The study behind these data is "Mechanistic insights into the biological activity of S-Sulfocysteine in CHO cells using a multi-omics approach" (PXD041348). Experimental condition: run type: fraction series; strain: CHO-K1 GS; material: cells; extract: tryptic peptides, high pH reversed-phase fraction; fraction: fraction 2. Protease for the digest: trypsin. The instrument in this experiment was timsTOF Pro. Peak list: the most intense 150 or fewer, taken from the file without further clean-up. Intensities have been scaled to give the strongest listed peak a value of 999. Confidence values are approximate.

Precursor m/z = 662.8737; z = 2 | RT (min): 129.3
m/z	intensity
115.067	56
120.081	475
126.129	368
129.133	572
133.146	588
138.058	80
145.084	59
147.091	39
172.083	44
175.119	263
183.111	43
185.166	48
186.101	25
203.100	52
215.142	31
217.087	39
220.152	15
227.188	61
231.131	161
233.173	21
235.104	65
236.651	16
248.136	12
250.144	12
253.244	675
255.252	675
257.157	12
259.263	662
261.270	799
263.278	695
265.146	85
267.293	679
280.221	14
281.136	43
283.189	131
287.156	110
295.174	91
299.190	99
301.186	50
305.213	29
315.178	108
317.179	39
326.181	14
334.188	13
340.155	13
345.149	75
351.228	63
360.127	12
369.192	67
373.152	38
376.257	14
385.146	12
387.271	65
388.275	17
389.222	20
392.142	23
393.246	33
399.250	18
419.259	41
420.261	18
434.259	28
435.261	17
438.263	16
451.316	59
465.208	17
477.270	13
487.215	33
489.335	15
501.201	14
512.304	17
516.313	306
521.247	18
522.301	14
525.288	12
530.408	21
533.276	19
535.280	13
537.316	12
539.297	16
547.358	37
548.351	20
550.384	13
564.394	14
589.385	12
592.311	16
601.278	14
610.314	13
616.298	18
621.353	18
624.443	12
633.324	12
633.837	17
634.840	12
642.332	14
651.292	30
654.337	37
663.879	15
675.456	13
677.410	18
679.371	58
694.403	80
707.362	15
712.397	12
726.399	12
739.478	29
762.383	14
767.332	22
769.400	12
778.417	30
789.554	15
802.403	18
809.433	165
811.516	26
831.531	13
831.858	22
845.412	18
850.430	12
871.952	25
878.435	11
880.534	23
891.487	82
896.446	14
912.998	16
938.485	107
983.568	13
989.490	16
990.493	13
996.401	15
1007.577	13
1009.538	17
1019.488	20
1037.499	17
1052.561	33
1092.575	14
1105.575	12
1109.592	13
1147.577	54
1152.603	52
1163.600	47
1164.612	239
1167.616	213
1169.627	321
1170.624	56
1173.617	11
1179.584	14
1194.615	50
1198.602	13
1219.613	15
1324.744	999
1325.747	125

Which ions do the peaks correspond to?
120.081 [imm. F], 126.129 [reporter], 129.133 [reporter], 133.146 [reporter], 175.119 [y1], 250.144 [y4-NH3^2+], 257.157 [y2-NH3], 305.213 [cleaved tag], 387.271 [y3], 388.275 [y3 isotope], 434.259 [b1], 435.261 [b1 isotope], 516.313 [y4], 694.403 [b3], 778.417 [y6], 809.433 [b4], 891.487 [y7], 938.485 [b5], 1324.744 [precursor], 1325.747 [precursor isotope]

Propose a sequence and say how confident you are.
(+304.21)-ELFDELVR (high, 95%)

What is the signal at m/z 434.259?
Ion b1 is the peak at m/z 434.259: the first residue (E), charge 1+.

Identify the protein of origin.
Adenosine kinase (ADK, P55262), residues 63 to 70.

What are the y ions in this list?
y1, y3, y4, y6 and y7.

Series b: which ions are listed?
b1, b3, b4 and b5.